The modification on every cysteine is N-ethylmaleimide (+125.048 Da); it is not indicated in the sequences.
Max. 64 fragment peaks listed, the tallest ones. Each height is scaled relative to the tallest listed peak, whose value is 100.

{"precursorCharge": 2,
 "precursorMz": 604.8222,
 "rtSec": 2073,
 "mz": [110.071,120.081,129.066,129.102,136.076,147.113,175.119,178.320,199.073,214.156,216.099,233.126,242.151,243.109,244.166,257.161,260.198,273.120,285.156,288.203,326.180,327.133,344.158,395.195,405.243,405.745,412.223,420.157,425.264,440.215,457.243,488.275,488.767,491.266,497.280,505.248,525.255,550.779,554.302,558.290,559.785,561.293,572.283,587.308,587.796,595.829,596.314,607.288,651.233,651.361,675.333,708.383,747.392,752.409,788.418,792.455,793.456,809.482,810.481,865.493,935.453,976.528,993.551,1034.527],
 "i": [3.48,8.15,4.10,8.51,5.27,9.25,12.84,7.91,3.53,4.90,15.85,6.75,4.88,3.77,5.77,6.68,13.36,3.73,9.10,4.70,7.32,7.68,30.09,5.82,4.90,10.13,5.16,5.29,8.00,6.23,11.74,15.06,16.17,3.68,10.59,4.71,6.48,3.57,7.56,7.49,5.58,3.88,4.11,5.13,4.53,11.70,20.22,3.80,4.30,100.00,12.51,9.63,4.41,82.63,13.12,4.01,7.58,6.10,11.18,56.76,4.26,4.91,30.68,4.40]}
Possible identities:
1) TNQLTPEHIR (prob. 99%)
Chemical formula: C51H85N17O17; Mass error: -0.9 ppm; Intensity explained: 65%; Bonds covered: 8 of 9; Measured neutral mass: 1207.630 Da; Termini: one end was not made by the enzyme
Ions assigned: 110.071 [imm(H)], 175.119 [y1], 199.073 [b2-NH3], 214.156 [int. QL-CO], 216.099 [b2], 242.151 [int. QL], 243.109 [int. NQ], 288.203 [y2], 326.180 [y5++], 327.133 [b3-NH3], 344.158 [b3], 425.264 [y3], 440.215 [b4-NH3], 457.243 [b4], 488.275 [y8-H2O++], 488.767 [y8-NH3++], 497.280 [y8++], 554.302 [y4], 558.290 [b5], 596.314 [prec-NH3++], 651.361 [y5], 752.409 [y6], 865.493 [y7], 976.528 [y8-NH3], 993.551 [y8], 1034.527 [b9]

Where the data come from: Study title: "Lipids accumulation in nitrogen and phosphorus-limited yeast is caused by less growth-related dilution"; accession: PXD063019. Organisms in this study: Yarrowia lipolytica and Rhodotorula toruloides. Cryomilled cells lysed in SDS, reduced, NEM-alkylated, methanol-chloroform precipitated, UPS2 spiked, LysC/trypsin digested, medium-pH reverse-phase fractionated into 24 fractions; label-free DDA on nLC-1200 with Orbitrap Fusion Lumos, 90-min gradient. Sample details: strain: IFO0880; material: cells; method: label-free data-dependent acquisition, Orbitrap Fusion Lumos. Cleavage enzyme: trypsin. Fragmentation by HCD.